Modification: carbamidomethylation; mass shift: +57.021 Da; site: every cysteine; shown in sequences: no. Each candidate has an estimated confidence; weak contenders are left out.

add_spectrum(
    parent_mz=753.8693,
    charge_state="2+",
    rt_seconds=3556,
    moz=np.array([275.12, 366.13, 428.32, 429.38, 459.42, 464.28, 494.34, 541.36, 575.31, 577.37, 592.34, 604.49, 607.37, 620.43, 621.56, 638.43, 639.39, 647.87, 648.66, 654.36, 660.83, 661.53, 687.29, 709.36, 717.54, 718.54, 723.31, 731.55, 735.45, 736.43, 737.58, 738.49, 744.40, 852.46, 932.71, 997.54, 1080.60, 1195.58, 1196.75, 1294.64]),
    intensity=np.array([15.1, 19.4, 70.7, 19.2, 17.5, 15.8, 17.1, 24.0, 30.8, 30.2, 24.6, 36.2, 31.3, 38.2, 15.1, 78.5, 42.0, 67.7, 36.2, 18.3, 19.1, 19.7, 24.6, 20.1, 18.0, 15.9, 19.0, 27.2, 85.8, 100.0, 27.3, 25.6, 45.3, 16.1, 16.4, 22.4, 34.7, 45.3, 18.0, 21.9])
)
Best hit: VLVDGGNNYNWQK (prob. 0.99)
Elemental formula: C67H99N19O21; Bond coverage: 7 of 12; Cleavage: one end was not made by the enzyme
Interpreted peaks: 647.87 [y11²⁺]; 744.40 [p-H2O²⁺]; 1195.58 [y10]; 1080.60 [y9]; 575.31 [y4]; 541.36 [b6]; 1294.64 [y11]; 1196.75 [y10 isotope]; 852.46 [y6]; 275.12 [y2]

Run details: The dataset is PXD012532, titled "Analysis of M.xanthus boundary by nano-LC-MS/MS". The sample was prepared from Myxococcus xanthus DK 1622. Conditions of this sample: strain: DK1622; material: colony cells from interaction zone; medium: CTT agar (1.5%); pairing: wild type with wild type (non-boundary); genotype: wild type. Digestion was done with trypsin. How were the spectra acquired? On LTQ Orbitrap Velos, using CID. The fragment scans are low resolution (about ±0.5 m/z).